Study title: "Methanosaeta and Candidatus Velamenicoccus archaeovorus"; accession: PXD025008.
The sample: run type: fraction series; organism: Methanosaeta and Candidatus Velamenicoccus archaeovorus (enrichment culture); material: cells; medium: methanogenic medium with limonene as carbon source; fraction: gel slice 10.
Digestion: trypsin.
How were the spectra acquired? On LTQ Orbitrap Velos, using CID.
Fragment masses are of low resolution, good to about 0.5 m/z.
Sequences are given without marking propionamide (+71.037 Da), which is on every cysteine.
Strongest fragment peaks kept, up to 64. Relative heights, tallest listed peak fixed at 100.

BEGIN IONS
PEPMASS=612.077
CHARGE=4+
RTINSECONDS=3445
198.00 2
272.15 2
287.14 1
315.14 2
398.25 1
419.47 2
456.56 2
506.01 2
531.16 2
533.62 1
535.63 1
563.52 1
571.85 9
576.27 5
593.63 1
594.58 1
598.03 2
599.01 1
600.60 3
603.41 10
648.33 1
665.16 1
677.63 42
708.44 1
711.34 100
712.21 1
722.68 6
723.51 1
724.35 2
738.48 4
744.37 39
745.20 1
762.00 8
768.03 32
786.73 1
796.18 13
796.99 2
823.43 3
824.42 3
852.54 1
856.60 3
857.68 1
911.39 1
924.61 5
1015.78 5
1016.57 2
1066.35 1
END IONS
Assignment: GSAVTPDNLFDEGLIKDKEGLVK, 0.99
Chemical formula: C108H177N27O37
Calculated monoisotopic mass: 2444.2799 Da
Matched intensity: 74%
Neutral mass: 2444.279 Da
Order taken from the database: G1-S2, T5-L9, D11-E12, L14-K23
Annotation: y19(3+) 711.34 | y18(3+) or b19(3+) 677.63 | y20(3+) 744.37 | y21(3+) 768.03 | y14(2+) 796.18 | y10(2+) 571.85 | y13(2+) 722.68 | y11(2+) 600.60 | y14(3+) 531.16 | b8-H2O 724.35